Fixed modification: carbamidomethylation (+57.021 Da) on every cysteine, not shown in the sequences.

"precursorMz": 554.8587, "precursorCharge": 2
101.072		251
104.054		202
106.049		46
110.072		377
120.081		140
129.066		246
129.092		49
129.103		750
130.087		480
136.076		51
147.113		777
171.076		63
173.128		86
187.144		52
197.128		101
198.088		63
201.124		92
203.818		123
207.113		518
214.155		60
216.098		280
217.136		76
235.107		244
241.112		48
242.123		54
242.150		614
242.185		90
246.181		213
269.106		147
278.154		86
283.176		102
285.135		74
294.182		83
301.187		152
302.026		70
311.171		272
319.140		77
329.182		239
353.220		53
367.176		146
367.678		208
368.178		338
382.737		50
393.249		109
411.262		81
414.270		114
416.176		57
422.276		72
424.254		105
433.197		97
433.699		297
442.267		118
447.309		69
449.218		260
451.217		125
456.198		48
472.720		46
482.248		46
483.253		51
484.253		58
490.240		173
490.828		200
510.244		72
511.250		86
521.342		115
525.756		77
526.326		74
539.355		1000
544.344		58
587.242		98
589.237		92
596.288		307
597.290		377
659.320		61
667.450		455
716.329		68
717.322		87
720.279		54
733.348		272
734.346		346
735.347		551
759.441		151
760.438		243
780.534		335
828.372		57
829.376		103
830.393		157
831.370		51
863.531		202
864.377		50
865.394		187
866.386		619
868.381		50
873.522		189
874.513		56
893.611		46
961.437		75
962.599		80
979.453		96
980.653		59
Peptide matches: {"GASLLKPPVVK": "99%"}
Formula: C52H93N13O13
Theoretical neutral mass: 1107.7016 Da
Error: +1.1 ppm
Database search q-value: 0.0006
Taxon: Homo sapiens
Stretches of unproven order: G1-A2
Peak annotations:
ion	m/z
y1	147.11
y2	246.18
y5	539.36
y6	667.45
y7	780.53
y8	893.61
y8^2	447.31
y9	980.65
y9^2	490.83
b2	129.07
b3	216.10
b4	329.18
b5	442.27
b8^2	382.74
b9	863.53
b10	962.60
y1-H2O	129.10
y1-NH3	130.09
b3-H2O	198.09
b4-H2O	311.17
b5-H2O	424.25
a2	101.07
a4	301.19
a5	414.27
PPV internal	294.18
PPVV internal	393.25
KPPV internal	422.28

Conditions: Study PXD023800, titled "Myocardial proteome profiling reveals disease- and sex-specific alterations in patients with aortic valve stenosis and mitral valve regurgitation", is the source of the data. In terms of species, the sample is from Homo sapiens. Left ventricular myocardial biopsies from patients with aortic valve stenosis, mitral valve regurgitation and healthy donor hearts were profiled by label-free proteomics to find disease- and sex-specific protein changes. Individual samples were measured on an Orbitrap Fusion, and a pooled reference peptide mix from all groups was measured on a Q Exactive HF-X. Conditions of this sample: run type: pooled QC; method: Q Exactive HF-X, label-free data-dependent acquisition, unfractionated. Protein digestion was performed with trypsin. Fragmented using HCD.